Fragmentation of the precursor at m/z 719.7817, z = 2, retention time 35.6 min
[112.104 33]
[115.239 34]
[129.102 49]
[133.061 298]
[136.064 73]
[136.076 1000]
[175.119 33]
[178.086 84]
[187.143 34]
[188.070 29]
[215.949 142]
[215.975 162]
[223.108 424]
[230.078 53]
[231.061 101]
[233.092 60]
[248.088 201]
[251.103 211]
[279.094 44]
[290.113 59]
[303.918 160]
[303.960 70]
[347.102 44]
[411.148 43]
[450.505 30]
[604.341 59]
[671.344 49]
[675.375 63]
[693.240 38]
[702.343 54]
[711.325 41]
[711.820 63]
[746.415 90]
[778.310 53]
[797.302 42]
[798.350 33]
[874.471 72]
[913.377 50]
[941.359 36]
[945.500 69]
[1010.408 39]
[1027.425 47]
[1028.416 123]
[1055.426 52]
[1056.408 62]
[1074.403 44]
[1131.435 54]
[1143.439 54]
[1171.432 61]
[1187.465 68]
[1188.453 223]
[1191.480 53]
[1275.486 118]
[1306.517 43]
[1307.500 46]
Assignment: YSGGNYRDN(deam)YDN
Confidence in the match: near certain
Modifications: deamidation on N9; Elemental formula: C60H79N17O25; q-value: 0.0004; Protein match: RNA-binding protein 3 (Rbm3, O89086); Location: 142-153; Measured neutral mass: 1437.549 Da
Peak annotations: 133.061 -> y1 | 136.076 -> Y immonium | 223.108 -> a2 | 230.078 -> y2-H2O | 231.061 -> y2-NH3 | 233.092 -> b2-H2O | 248.088 -> y2 | 251.103 -> b2 | 290.113 -> b3-H2O | 411.148 -> y3 | 797.302 -> y6 | 798.350 -> b7 | 913.377 -> b8 | 1010.408 -> b9-H2O | 1028.416 -> b9 | 1056.408 -> y8-H2O | 1074.403 -> y8 | 1131.435 -> y9 | 1171.432 -> y10-NH3 | 1188.453 -> y10 | 1191.480 -> b10 | 1275.486 -> y11 | 1306.517 -> b11

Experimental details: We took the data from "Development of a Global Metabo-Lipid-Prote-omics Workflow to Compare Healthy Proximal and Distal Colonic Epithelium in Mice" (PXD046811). Species of origin: Mus musculus. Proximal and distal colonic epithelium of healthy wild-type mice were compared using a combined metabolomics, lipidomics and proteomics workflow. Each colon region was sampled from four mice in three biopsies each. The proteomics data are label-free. The protease here was trypsin. Instrument used: Q Exactive HF-X. Fragmentation used: HCD.